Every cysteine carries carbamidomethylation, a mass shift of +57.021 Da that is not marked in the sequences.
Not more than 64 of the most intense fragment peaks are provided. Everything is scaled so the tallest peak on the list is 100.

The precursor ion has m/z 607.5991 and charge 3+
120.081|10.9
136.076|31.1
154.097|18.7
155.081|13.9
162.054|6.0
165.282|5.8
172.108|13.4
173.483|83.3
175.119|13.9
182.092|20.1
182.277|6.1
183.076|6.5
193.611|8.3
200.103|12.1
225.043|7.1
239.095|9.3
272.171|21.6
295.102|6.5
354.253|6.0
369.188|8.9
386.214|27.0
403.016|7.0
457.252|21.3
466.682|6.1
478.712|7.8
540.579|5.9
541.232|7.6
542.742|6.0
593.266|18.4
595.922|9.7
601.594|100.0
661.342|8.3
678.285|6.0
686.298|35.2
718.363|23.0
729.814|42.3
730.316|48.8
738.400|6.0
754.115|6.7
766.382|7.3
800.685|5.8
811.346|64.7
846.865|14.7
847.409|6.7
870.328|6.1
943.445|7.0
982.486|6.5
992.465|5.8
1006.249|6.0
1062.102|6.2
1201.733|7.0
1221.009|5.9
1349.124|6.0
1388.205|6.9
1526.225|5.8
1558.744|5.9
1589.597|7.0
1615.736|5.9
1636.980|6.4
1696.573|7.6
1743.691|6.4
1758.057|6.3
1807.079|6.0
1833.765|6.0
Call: QAYSGETQSEGGFAPNR + a sodium ion in place of a proton (+21.982 Da) (site open)
Match confidence: fairly confident
Precursor neutral mass: 1819.775 Da
Annotated peaks: 120.081 = immonium F, 136.076 = immonium Y, 172.108 = a2, 175.119 = y1, 182.092 = b2-H2O, 183.076 = b2-NH3, 193.611 = y3 2+, 200.103 = b2, 369.188 = y3-NH3, 386.214 = y3, 457.252 = y4, 478.712 = y9 2+, 541.232 = y15 3+, 542.742 = y10 2+, 593.266 = y11 2+, 601.594 = parent-H2O 3+, 661.342 = y6, 686.298 = y13 2+, 718.363 = y7, 729.814 = y14 2+, 730.316 = y14 2+ isotope, 811.346 = y15 2+, 846.865 = y16 2+

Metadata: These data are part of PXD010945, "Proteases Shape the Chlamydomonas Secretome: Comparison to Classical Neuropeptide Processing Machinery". The sample under study is from Chlamydomonas reinhardtii. Soluble secretome of mating Chlamydomonas reinhardtii gametes (plus and minus mixed) was analysed to find proteases and cleaved extracellular matrix proteins such as pherophorins. Proteins were fractionated by SDS-PAGE gel slices and identified by LC-MS/MS. Runs are replicate secretome preparations without a comparison between conditions. Conditions of this sample: material: soluble secretome of mating gametes; extract: SDS-PAGE gel slice, tryptic digest. Enzymatic digestion was performed using trypsin. MS2 spectra: HCD, acquired on Orbitrap Fusion.